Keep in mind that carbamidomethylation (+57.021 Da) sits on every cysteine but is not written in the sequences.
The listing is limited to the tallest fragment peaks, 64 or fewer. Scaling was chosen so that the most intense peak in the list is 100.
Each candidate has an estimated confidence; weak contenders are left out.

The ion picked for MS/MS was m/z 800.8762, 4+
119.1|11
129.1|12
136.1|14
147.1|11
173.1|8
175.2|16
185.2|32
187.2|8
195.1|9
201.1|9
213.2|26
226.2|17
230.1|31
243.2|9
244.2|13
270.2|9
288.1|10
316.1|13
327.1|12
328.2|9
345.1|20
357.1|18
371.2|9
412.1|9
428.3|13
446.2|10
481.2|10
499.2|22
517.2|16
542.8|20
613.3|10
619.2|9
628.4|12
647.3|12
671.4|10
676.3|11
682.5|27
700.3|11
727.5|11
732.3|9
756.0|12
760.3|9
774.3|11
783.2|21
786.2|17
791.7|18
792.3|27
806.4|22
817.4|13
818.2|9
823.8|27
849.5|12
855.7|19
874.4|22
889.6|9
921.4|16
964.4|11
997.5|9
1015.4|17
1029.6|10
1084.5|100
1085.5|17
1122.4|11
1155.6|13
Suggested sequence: LVIENYPQGESEMVTM(+15.99)PNHPNKPEMGSR (very strong, 99%)
Formula: C135H214N38O46S3
Explained intensity: 36%
Cleavages seen: 11 of 27
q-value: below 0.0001
Observed mass: 3199.476 Da
Residues the ladder does not order: L1-V2, I3-Y6, G9-E10, S11-E12, M13-V14, T15-M16, P17-H19, P20-K22, P23-S27
Fragment ions: 175.2 y1, 676.3 y6, 1015.4 y9, 682.5 y12²⁺, 806.4 y14²⁺, 921.4 y16²⁺, 1029.6 y18²⁺, 1122.4 y20²⁺, 791.7 y21³⁺, 213.2 b2, 732.3 b6, 244.2 y2-H2O, 195.1 b2-H2O, 1084.5 b19-H2O²⁺, 185.2 a2, 997.5 b9-NH3 or y9-H2O, 136.1 imm. Y

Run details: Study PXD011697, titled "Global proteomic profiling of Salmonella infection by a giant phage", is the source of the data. Sampled organism(s): Salmonella phage SPN3US. Conditions of this sample: material: cells; medium: M9CA medium with glucose. Cleaved with trypsin. Measured on Orbitrap Fusion Lumos. Low-resolution MS/MS; allow 0.5 m/z on fragment masses.